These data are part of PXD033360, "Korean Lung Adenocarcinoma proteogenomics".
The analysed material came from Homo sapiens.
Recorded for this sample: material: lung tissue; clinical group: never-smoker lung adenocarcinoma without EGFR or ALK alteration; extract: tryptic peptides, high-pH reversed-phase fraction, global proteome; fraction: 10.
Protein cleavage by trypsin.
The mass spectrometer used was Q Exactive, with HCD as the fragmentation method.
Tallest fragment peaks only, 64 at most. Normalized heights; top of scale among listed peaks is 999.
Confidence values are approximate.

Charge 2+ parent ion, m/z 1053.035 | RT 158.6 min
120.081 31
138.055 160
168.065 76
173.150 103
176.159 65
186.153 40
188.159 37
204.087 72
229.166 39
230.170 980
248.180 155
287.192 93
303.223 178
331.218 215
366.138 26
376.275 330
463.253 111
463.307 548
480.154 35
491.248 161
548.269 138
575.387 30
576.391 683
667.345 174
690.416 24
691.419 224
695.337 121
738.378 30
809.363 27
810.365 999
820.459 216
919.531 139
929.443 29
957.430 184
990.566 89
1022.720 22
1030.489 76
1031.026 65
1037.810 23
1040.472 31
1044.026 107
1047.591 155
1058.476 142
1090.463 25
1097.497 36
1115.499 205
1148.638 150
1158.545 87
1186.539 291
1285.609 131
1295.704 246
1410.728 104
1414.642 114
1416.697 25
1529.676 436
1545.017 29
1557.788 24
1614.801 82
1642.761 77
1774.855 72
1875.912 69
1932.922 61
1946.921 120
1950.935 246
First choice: [TMT6plex]-TC[Carbamidomethyl]GFDFTGAVEDISK[TMT6plex]
Chance of being right: 99%
Could also be: nothing close
Mods: a TMT 6/10/11-plex tag on the N-terminus, carbamidomethylation on C2 and a TMT 6/10/11-plex tag on K15 | Chemical formula: C87[13C]8H147N19[15N]2O30S | Backbone bonds with an ion: 14 of 14 | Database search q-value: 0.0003 | Protein match: Aspartate aminotransferase, mitochondrial (GOT2, P00505) | Protein positions: 186-200 | Taxon: Homo sapiens | Measured neutral mass: 2104.055 Da | Residues whose order the peaks leave open: none
Labelled peaks: F immonium at 120.081, tag ion at 230.170, a1 at 303.223, b1 at 331.218, y1 at 376.275, a2 at 463.253, y2 at 463.307, C[Carbamidomethyl]GFD internal at 480.154, b2 at 491.248, b3 at 548.269, y3 at 576.391, a4 at 667.345, y4 at 691.419, b4 at 695.337, b5 at 810.365, y5 at 820.459, y6 at 919.531, a6 at 929.443, b6 at 957.430, y7 at 990.566, a7 at 1030.489, b7-18 at 1040.472, precursor-18^2 at 1044.026, y8 at 1047.591, b7 at 1058.476, b8-18 at 1097.497, b8 at 1115.499, y9 at 1148.638, a9 at 1158.545, b9 at 1186.539, b10 at 1285.609, y10 at 1295.704, y11 at 1410.728, b11 at 1414.642, b12 at 1529.676, y12 at 1557.788, b13 at 1642.761, y14 at 1774.855